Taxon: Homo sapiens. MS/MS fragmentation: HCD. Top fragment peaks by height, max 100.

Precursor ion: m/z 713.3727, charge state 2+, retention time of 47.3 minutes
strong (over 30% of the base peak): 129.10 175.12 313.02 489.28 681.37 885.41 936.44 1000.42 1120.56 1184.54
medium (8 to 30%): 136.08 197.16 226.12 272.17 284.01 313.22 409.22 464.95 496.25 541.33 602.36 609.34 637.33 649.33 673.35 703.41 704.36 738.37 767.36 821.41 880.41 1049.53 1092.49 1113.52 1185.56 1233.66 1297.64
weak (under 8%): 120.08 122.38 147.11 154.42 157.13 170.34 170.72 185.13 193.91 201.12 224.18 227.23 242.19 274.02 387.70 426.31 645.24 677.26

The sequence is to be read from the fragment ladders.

In neutral form, the 2+ precursor at m/z 713.3727 has a mass of 1424.731 Da.

In the y series, reading runs from the C-terminus and begins at water plus a proton (19.018):
y1 175.12: +156.10 = R
y3 409.22: +234.10 = a gap, perhaps A + Y, or F + S, or H + P
y4 496.25: +87.03 = S
y5 609.34: +113.09 = L/I
y6 738.37: +129.03 = E
y7 885.41: +147.04 = M(+15.99)
y8 1000.42: +115.01 = D
y9 1113.52: +113.10 = L/I
y10 1184.54: +71.02 = A
y11 1297.64: +113.10 = L/I
MH+ exceeds the last y ion by 128.10, corresponding to K

Beginning at a proton (1.007), read the b ions from the N-terminus:
b2 242.19: +241.18 = a gap, perhaps K + L/I
b3 313.22: +71.03 = A
b4 426.31: +113.09 = L/I
b5 541.33: +115.02 = D

Reading, N- to C-terminus: KLALDM(+15.99)ELS[234.10 Da]R (unresolved stretches are given as masses). Leu and Ile weigh the same, so both are written L.

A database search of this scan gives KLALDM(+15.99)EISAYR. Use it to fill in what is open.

234.10: AY, 234.100 by calculation
Whole peptide: calculated 1424.733 Da, measured 1424.731.

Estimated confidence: high, 99%
Peak annotations: 175.12 is y1, 409.22 is y3, 496.25 is y4, 609.34 is y5, 738.37 is y6, 885.41 is y7, 1000.42 is y8, 1113.52 is y9, 1184.54 is y10, 1297.64 is y11, 649.33 is y11^2, 242.19 is b2, 313.22 is b3, 426.31 is b4, 541.33 is b5, 821.41 is y7-CH4SO, 936.44 is y8-CH4SO, 1120.56 is y10-CH4SO, 224.18 is b2-H2O, 681.37 is prec-CH4SO^2, 704.36 is prec-H2O^2, 136.08 is imm Y